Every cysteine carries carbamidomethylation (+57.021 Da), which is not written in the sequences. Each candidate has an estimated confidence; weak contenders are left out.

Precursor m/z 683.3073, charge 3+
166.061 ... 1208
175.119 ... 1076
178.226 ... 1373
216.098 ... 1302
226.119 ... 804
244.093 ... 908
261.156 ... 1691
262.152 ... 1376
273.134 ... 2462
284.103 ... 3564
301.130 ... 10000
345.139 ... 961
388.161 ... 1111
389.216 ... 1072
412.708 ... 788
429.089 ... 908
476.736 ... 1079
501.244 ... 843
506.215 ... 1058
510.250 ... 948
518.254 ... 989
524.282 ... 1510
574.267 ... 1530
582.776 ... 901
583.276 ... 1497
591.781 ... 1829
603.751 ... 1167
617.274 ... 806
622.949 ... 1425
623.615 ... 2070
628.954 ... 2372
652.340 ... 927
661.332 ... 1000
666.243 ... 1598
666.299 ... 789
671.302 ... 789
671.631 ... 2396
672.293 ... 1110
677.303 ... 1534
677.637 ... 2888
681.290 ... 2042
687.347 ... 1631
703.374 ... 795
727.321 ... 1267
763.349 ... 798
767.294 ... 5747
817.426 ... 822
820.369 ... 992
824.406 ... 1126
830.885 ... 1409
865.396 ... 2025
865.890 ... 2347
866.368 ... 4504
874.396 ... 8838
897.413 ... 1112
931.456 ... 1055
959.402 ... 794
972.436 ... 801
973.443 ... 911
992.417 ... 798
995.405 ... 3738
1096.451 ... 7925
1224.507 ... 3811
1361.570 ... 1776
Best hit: YHSSVLHQTEVTCNGCR, 99%
Calculated monoisotopic mass: 2046.9000 Da; Matched intensity: 68%; Measured neutral mass: 2046.900 Da; Stretches of unproven order: S4-V5, N14-C16
Marked peaks: 175.119 y1; 273.134 a2; 301.130 b2; 388.161 b3; 412.708 b7(2+); 476.736 b8(2+); 506.215 y4; 518.254 b9-H2O(2+); 574.267 b5; 582.776 b10-H2O(2+); 583.276 y15(3+); 591.781 b10(2+); 603.751 y10-H2O(2+); 628.954 y16(3+); 666.243 y5; 677.303 p-H2O(3+); 677.637 p-NH3(3+); 681.290 y11(2+); 687.347 b6; 763.349 b13-NH3(2+); 767.294 y6; 820.369 b14-NH3(2+); 824.406 b7; 830.885 y14(2+); 865.396 y15-H2O(2+); 865.890 y15-NH3(2+); 866.368 y7; 874.396 y15(2+); 995.405 y8; 1096.451 y9; 1224.507 y10; 1361.570 y11

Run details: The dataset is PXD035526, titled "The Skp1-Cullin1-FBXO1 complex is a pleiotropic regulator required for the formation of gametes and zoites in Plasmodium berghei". Organism(s): Plasmodium berghei anka. Recorded for this sample: strain: ANKA; extract: anti-HA co-immunoprecipitation.